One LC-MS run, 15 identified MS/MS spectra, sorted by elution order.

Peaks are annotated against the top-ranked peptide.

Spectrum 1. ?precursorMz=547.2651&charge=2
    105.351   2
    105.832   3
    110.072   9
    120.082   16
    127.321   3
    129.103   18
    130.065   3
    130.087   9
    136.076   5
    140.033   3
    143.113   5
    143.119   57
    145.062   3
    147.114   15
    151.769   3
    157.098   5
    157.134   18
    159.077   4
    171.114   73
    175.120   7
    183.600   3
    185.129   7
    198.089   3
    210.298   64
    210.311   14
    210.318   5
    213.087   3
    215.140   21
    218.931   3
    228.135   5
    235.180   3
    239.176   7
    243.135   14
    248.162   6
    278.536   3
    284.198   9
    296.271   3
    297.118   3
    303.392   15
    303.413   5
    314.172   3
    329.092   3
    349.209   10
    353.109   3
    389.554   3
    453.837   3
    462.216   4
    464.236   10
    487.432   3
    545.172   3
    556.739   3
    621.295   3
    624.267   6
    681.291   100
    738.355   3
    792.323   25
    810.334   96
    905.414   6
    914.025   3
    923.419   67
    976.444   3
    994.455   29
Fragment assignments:
- 147.114: y1
- 248.162: y2
- 349.209: y3
- 464.236: y4
- 624.267: y5
- 681.291: y6
- 810.334: y7
- 923.419: y8
- 462.216: y8++
- 994.455: y9
- 171.114: b2
- 284.198: b3
- 129.103: y1-H2O
- 130.087: y1-NH3
- 792.323: y7-H2O
- 905.414: y8-H2O
- 976.444: y9-H2O
- 143.119: a2
- 157.134: internal AI-CO
- 185.129: internal AI
- 215.140: internal IE-CO
- 243.135: internal IE
- 314.172: internal AIE
Likeliest peptide: VAIEGC(cam)DTTK
Certainty: firm

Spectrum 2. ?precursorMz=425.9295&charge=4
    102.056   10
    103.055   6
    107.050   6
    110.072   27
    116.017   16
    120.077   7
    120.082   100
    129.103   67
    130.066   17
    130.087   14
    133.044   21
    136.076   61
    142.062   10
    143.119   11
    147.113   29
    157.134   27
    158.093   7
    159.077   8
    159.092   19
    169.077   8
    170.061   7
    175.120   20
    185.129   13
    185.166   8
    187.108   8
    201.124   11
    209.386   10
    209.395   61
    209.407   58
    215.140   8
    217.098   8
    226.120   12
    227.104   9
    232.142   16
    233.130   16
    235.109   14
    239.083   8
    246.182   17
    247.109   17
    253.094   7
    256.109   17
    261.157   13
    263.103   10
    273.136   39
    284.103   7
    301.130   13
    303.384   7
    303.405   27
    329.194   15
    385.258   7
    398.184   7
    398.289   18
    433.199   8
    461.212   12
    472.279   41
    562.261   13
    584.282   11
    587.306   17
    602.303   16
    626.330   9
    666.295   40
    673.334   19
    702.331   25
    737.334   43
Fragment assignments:
- 147.113: y1
- 261.157: y2
- 584.282: y5
- 433.199: y8++
- 301.130: b2
- 398.184: b3
- 129.103: y1-H2O
- 130.087: y1-NH3
- 284.103: b2-NH3
- 273.136: a2
- 102.056: imm. E
- 110.072: imm. H
- 133.044: imm. C(cam)
- 136.076: imm. Y
- 159.092: imm. W
Likeliest peptide: NWPYC(cam)DGSHGEHNK
Certainty: good

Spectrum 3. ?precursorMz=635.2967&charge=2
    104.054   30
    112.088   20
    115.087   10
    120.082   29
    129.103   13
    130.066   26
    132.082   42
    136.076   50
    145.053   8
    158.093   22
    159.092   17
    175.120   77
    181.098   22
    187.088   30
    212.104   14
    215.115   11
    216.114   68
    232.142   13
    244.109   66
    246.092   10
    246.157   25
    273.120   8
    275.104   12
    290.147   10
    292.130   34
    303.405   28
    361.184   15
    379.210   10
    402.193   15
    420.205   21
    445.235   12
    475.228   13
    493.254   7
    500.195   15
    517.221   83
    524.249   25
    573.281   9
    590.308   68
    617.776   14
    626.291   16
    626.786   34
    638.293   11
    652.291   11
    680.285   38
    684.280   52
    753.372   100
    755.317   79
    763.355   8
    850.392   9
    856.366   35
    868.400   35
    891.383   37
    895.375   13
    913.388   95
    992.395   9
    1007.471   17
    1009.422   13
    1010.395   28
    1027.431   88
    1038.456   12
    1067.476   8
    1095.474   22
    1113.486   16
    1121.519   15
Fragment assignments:
- 175.120: y1
- 232.142: y2
- 379.210: y3
- 493.254: y4
- 590.308: y5
- 753.372: y6
- 868.400: y7
- 246.092: b2
- 402.193: b3
- 517.221: b4
- 680.285: b5
- 891.383: b7
- 1038.456: b8
- 1095.474: b9
- 158.093: y1-NH3
- 215.115: y2-NH3
- 573.281: y5-NH3
- 850.392: y7-H2O
- 1007.471: y8-NH3
- 1121.519: y9-NH3
- 500.195: b4-NH3
- 652.291: a5
- 1067.476: a9
- 626.291: prec-H2O++
- 626.786: prec-NH3++
- 212.104: internal PN
- 104.054: imm. M
- 112.088: imm. R-NH3
- 120.082: imm. F
- 136.076: imm. Y
Likeliest peptide: MNRDYPNFGR
Certainty: firm

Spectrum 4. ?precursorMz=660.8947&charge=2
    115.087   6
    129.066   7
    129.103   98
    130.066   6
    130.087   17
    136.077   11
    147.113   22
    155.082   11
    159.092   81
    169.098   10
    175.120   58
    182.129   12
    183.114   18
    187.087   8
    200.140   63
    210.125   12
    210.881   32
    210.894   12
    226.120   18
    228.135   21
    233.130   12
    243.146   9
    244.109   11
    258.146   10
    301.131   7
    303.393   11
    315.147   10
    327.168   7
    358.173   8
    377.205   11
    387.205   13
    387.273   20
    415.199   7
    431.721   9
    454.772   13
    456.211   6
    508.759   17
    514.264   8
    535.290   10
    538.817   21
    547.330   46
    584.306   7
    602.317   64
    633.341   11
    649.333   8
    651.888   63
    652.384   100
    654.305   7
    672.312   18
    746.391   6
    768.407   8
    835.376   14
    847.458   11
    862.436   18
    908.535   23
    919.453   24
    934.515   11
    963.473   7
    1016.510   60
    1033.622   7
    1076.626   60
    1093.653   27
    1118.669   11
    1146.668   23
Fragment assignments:
- 175.120: y1
- 387.273: y3
- 1093.653: y10
- 547.330: y10++
- 228.135: b2
- 934.515: b9
- 1146.668: b11
- 908.535: y8-NH3
- 454.772: y8-NH3++
- 1076.626: y10-NH3
- 538.817: y10-NH3++
- 210.125: b2-H2O
- 200.140: a2
- 1118.669: a11
- 651.888: prec-H2O++
- 652.384: prec-NH3++
- 169.098: internal PA
Likeliest peptide: QVPAPVRGEIVR
Certainty: good

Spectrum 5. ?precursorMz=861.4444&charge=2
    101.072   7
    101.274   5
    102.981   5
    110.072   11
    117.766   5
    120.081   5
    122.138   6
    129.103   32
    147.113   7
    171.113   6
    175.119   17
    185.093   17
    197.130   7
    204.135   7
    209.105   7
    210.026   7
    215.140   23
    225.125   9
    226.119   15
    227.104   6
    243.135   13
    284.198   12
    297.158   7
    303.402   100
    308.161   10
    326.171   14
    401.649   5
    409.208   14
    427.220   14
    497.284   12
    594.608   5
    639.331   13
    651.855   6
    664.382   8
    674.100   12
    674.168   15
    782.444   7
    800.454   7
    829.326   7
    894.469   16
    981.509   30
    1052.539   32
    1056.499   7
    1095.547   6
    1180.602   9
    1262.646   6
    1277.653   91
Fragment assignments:
- 175.119: y1
- 664.382: y5
- 894.469: y7
- 981.509: y8
- 1052.539: y9
- 1180.602: y10
- 1277.653: y11
- 639.331: y11++
- 243.135: b2
- 225.125: b2-H2O
- 326.171: b3-H2O
- 427.220: b4-H2O
- 215.140: a2
- 226.119: internal PQ
- 297.158: internal PQA
- 101.072: imm. Q
Likeliest peptide: ELTTPQASTEYVINR
Certainty: firm

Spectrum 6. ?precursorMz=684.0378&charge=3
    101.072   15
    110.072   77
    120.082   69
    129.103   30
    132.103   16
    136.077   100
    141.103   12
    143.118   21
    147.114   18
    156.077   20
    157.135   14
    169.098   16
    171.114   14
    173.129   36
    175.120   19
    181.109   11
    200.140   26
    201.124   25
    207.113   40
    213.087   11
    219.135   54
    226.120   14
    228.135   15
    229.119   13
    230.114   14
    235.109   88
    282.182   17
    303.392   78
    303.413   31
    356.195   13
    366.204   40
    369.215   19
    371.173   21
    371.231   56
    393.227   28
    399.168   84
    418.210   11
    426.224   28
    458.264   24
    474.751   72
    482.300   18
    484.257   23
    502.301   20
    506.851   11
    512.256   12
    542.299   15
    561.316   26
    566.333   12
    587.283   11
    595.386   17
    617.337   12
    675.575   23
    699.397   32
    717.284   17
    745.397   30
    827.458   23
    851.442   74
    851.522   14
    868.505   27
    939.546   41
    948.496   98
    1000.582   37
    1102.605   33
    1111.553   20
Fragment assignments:
- 175.120: y1
- 502.301: y4
- 851.442: y7
- 426.224: y7++
- 948.496: y8
- 474.751: y8++
- 1111.553: y9
- 745.397: y13++
- 393.227: b4
- 561.316: b6
- 868.505: b9
- 939.546: b10
- 1102.605: b11
- 157.135: a2
- 282.182: internal PLA
- 542.299: internal PPLAY
- 110.072: imm. H
- 136.077: imm. Y
Likeliest peptide: ALAHPAPPLAYPPHDDVIR
Certainty: firm

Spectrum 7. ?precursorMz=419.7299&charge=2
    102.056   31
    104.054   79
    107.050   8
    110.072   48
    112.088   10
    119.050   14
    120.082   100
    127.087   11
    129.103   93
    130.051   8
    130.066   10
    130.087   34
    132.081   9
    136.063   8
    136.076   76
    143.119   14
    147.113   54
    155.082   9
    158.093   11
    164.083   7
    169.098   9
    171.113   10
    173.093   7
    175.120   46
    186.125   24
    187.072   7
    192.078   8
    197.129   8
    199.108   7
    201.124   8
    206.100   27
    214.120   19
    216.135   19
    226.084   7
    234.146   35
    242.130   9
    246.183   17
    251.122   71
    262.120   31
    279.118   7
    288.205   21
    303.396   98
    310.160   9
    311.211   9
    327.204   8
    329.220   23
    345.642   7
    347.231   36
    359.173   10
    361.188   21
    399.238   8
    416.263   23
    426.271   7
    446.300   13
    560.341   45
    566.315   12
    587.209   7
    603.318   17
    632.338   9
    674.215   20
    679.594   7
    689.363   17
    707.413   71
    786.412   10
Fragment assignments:
- 147.113: y1
- 234.146: y2
- 347.231: y3
- 446.300: y4
- 560.341: y5
- 707.413: y6
- 279.118: b2
- 129.103: y1-H2O
- 130.087: y1-NH3
- 216.135: y2-H2O
- 329.220: y3-H2O
- 251.122: a2
- 327.204: internal NVL
- 361.188: internal FNV
- 104.054: imm. M
- 120.082: imm. F
Likeliest peptide: MFNVLSK
Certainty: firm
Another precursor seems to contribute: SKIPFNVTPGSEQIR (4+), giving y1 175.120, y2 288.205, y3 416.263, b4 426.271, y5 632.338, y6 689.363, y7 786.412

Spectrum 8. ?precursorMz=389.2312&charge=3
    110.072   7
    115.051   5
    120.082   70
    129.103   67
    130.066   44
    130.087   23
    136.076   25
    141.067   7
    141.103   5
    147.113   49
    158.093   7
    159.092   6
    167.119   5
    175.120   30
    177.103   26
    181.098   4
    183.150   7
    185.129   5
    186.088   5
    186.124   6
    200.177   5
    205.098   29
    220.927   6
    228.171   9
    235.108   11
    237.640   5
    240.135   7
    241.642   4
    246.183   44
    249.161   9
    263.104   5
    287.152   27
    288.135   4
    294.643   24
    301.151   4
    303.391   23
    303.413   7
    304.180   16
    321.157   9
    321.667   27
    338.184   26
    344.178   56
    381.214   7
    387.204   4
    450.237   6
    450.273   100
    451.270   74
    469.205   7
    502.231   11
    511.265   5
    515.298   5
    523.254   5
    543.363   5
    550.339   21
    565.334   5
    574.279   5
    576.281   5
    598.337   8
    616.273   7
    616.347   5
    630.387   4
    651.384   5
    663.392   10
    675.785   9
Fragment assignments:
- 175.120: y1
- 338.184: y2
- 451.270: y3
- 550.339: y4
- 651.384: y5
- 228.171: b2
- 515.298: b4
- 616.347: b5
- 158.093: y1-NH3
- 321.157: y2-NH3
- 598.337: b5-H2O
- 200.177: a2
- 387.204: internal VTW
- 136.076: imm. Y
- 159.092: imm. W
Likeliest peptide: KVTWTVLYR
Certainty: firm

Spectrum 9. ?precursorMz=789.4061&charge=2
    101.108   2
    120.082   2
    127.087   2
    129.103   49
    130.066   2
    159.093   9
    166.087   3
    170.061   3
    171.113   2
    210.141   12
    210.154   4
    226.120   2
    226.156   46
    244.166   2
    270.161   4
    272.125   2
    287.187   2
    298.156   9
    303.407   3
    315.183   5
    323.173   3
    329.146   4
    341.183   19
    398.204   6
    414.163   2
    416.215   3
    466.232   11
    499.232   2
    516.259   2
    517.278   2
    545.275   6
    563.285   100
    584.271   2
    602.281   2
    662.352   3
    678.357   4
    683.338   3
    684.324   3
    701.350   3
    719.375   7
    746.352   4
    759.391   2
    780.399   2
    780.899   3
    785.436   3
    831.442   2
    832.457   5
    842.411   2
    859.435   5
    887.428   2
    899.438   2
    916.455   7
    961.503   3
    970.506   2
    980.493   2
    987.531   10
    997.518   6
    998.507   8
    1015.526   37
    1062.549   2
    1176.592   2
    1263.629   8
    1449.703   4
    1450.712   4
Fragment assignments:
- 166.087: y1
- 466.232: y4
- 563.285: y5
- 662.352: y6
- 719.375: y7
- 832.457: y8
- 961.503: y9
- 1062.549: y10
- 1176.592: y11
- 1263.629: y12
- 1449.703: y13
- 315.183: b2
- 516.259: b4
- 746.352: b6
- 859.435: b7
- 916.455: b8
- 1015.526: b9
- 678.357: b12++
- 545.275: y5-H2O
- 298.156: b2-NH3
- 499.232: b4-NH3
- 842.411: b7-NH3
- 899.438: b8-NH3
- 997.518: b9-H2O
- 998.507: b9-NH3
- 101.108: a1
- 287.187: a2
- 831.442: a7
- 987.531: a9
- 780.399: prec-H2O++
- 780.899: prec-NH3++
- 171.113: internal LG
- 226.156: internal PK
- 341.183: internal PKD
- 398.204: internal PKDG
- 120.082: imm. F
- 159.093: imm. W
- 1450.712: y13 isotope
Likeliest peptide: KWSNTELGVPKDGF
Certainty: firm

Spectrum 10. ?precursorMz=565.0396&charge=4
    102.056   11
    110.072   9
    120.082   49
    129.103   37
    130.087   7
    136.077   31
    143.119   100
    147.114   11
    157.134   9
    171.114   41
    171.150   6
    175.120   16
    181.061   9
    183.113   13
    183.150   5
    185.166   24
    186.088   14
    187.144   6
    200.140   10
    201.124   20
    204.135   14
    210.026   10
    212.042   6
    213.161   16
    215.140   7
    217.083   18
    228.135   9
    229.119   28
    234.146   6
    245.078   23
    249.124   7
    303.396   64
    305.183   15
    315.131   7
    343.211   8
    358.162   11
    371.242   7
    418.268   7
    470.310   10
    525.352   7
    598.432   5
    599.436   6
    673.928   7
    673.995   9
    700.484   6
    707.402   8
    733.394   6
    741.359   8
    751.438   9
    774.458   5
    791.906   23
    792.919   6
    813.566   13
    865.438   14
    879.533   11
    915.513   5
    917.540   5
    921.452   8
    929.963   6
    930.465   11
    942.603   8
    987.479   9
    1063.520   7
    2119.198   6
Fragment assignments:
- 147.114: y1
- 204.135: y2
- 305.183: y3
- 418.268: y4
- 751.438: y7
- 879.533: y8
- 791.906: y14++
- 865.438: y15++
- 929.963: y16++
- 987.479: y17++
- 171.114: b2
- 129.103: y1-H2O
- 130.087: y1-NH3
- 201.124: y4-NH3++
- 921.452: y16-NH3++
- 143.119: a2
- 185.166: internal VL-CO
- 187.144: internal LT-CO
- 213.161: internal VL
- 215.140: internal LT
- 217.083: internal DE-CO
- 229.119: internal LD
- 245.078: internal DE
- 358.162: internal LDE
- 102.056: imm. E
- 120.082: imm. F
- 136.077: imm. Y
- 930.465: y16++ isotope
Likeliest peptide: AVLDEFSDDEEKKGYLLTGK
Certainty: firm

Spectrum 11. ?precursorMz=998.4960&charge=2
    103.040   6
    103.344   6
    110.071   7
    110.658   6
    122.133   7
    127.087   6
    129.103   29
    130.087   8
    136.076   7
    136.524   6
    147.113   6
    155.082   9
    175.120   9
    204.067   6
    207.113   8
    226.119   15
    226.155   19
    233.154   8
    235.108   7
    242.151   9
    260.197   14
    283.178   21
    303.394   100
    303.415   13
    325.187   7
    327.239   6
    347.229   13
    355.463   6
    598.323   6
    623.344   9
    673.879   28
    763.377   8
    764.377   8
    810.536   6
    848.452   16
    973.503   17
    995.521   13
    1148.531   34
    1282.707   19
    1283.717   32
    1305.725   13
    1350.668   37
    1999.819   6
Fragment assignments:
- 147.113: y1
- 260.197: y2
- 347.229: y3
- 623.344: y5
- 848.452: y7
- 995.521: y8
- 1350.668: y11
- 235.108: b2
- 1148.531: b10
- 129.103: y1-H2O
- 130.087: y1-NH3
- 207.113: a2
- 283.178: internal GPK
- 136.076: imm. Y
Likeliest peptide: YAEGPKPEEFPQFESLK
Certainty: firm

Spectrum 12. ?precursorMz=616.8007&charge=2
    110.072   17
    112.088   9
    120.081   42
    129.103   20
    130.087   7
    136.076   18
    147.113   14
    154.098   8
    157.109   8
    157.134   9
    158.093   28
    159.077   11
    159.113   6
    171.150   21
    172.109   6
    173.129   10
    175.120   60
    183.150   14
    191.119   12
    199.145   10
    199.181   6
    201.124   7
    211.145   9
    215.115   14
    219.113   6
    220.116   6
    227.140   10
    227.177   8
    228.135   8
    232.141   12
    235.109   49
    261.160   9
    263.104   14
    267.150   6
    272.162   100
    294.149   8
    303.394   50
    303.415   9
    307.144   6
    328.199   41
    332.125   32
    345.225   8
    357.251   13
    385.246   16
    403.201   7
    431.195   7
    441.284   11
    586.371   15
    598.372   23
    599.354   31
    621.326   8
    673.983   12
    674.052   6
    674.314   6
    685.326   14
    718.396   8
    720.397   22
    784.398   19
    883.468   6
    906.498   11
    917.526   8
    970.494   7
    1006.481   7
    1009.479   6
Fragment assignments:
- 147.113: y1
- 294.149: y2
- 685.326: y5
- 784.398: y6
- 883.468: y7
- 970.494: y8
- 263.104: b2
- 129.103: y1-H2O
- 130.087: y1-NH3
- 621.326: y5-CH4SO
- 720.397: y6-CH4SO
- 906.498: y8-CH4SO
- 332.125: b3-H2O
- 431.195: b4-H2O
- 235.109: a2
- 120.081: imm. F
- 136.076: imm. Y
Likeliest peptide: DFSVVYDLM(ox)K
Certainty: firm

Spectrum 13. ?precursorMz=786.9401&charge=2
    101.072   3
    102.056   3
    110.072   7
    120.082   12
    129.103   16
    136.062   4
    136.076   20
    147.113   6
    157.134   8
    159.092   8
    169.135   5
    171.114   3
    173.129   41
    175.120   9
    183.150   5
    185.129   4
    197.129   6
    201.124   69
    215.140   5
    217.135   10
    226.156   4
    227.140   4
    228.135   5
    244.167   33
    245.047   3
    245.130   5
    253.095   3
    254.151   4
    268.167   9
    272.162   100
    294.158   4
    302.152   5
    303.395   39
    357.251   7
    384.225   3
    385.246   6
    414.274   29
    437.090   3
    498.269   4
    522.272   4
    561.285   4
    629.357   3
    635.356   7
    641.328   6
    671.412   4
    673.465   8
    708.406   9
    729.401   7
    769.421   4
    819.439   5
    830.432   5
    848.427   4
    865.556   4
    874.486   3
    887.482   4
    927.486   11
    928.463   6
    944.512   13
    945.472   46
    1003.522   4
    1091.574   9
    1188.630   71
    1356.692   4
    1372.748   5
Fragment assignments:
- 147.113: y1
- 244.167: y2
- 561.285: y5
- 887.482: y8
- 944.512: y9
- 1091.574: y10
- 1188.630: y11
- 1372.748: y13
- 201.124: b2
- 272.162: b3
- 385.246: b4
- 129.103: y1-H2O
- 226.156: y2-H2O
- 227.140: y2-NH3
- 927.486: y9-NH3
- 254.151: b3-H2O
- 173.129: a2
- 357.251: a4
- 157.134: internal AL-CO
- 171.114: internal VA
- 185.129: internal AL
- 197.129: internal LT-H2O
- 215.140: internal LT
- 217.135: internal PF-CO
- 228.135: internal NL
- 245.130: internal PF
- 302.152: internal PFG
- 384.225: internal GVNL
- 120.082: imm. F
Likeliest peptide: TVALPFGVNLTTDPK
Certainty: firm

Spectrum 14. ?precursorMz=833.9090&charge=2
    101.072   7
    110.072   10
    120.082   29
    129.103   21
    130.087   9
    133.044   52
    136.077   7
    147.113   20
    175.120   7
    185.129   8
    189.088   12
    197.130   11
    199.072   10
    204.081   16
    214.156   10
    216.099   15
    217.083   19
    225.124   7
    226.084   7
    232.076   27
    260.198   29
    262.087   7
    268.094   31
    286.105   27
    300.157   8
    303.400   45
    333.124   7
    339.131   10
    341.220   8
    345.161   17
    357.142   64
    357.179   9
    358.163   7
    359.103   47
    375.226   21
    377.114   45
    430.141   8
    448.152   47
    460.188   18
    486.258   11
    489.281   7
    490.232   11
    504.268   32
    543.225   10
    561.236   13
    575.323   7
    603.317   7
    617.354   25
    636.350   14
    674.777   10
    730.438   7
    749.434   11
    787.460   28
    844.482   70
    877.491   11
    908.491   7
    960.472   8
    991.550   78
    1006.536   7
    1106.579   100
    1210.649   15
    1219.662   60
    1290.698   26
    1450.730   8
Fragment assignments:
- 147.113: y1
- 260.198: y2
- 375.226: y3
- 504.268: y4
- 617.354: y5
- 730.438: y6
- 787.460: y7
- 844.482: y8
- 991.550: y9
- 1106.579: y10
- 1219.662: y11
- 1290.698: y12
- 1450.730: y13
- 217.083: b2
- 377.114: b3
- 448.152: b4
- 561.236: b5
- 129.103: y1-H2O
- 130.087: y1-NH3
- 486.258: y4-H2O
- 199.072: b2-H2O
- 359.103: b3-H2O
- 430.141: b4-H2O
- 543.225: b5-H2O
- 189.088: a2
- 185.129: internal AL
- 204.081: internal C(cam)A-CO
- 232.076: internal C(cam)A
- 262.087: internal TC(cam)
- 300.157: internal ALD
- 333.124: internal TC(cam)A
- 341.220: internal GGLI
- 345.161: internal C(cam)AL
- 358.163: internal IED
- 460.188: internal C(cam)ALD
- 120.082: imm. F
- 133.044: imm. C(cam)
Likeliest peptide: DTC(cam)ALDFGGLIEDLK
Certainty: firm

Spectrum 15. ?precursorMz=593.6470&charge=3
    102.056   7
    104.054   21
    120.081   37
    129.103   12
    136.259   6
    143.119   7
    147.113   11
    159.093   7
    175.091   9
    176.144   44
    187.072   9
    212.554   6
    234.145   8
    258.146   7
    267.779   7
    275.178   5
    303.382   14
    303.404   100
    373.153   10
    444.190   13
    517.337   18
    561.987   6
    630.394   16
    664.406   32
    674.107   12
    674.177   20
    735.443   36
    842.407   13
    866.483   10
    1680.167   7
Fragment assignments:
- 147.113: y1
- 517.337: y5
- 664.406: y6
- 735.443: y7
- 866.483: y8
- 842.407: b8
- 129.103: y1-H2O
- 143.119: a2
- 258.146: a3
- 373.153: internal ADW
- 444.190: internal ADWA
- 102.056: imm. E
- 104.054: imm. M
- 120.081: imm. F
- 159.093: imm. W
Likeliest peptide: VADWALGEAMAFGSLLK
Certainty: good

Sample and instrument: Organism(s): Drosophila melanogaster. Proteins were subjected to digestion with trypsin. Precursor fragmentation: HCD.